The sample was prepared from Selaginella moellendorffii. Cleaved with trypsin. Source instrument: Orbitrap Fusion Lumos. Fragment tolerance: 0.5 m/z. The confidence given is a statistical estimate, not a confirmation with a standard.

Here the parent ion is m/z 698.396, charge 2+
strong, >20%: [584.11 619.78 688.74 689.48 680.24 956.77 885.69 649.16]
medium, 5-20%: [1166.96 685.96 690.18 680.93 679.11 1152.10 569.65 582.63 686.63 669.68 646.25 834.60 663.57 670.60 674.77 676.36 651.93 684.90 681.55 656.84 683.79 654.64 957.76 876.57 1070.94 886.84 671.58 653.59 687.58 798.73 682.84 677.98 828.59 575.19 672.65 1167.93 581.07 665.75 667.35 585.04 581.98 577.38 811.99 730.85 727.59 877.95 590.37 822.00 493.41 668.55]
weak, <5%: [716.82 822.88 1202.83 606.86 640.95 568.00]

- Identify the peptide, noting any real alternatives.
  SAAPLASESPPLKK
Match confidence: 0.99
Also possible: none close

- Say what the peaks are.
  493.41 b6-18, 582.63 y5, 584.11 y11(2+), 619.78 y12(2+), 646.25 y13-18(2+), 669.68 y6, 689.48 prec-18(2+), 727.59 b8, 798.73 y7, 885.69 y8, 886.84 y8+i, 956.77 y9, 957.76 y9+i, 1166.96 y11, 1167.93 y11+i

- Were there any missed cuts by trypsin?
  1, located after K13.